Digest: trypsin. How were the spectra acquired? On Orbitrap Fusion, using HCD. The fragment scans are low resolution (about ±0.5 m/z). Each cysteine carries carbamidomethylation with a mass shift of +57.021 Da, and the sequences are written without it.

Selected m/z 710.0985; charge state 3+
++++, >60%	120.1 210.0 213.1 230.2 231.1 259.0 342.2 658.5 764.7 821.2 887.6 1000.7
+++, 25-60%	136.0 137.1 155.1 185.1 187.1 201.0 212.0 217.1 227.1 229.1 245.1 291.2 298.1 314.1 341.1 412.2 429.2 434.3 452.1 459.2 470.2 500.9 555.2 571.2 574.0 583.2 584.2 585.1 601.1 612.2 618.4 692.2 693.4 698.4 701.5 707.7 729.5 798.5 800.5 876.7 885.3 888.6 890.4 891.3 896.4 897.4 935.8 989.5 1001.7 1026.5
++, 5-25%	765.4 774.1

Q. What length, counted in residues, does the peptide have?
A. 19 residues.

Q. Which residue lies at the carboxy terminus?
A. Lysine, written K.

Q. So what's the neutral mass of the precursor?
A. That works out to 2127.274 Da: (m/z − 1.00728) × 3.

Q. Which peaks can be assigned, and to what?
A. 155.1 is y1 +K[Label:13C(6)15N(2)]; 291.2 is y2 +K[Label:13C(6)15N(2)]; 729.5 is y6; 800.5 is y7 +A; 887.6 is y8 +S; 1000.7 is y9 +I; 500.9 is y9++; 658.5 is y12++ +DTV; 707.7 is y13++ +V; 764.7 is y14++ +L; 821.2 is y15++ +I; 885.3 is y16++ +Q; 935.8 is y17++ +T; 259.0 is b2 +EE; 601.1 is y11++ or b5; 1001.7 is y9 isotope

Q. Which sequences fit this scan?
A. EETQILVDTVISALLVLK[Label:13C(6)15N(2)]K[Label:13C(6)15N(2)]
Match confidence: 0.99

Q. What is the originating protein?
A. SAGA complex/transcription factor TFIID complex subunit TAF6 (TAF6, P53040), residues 448 to 466.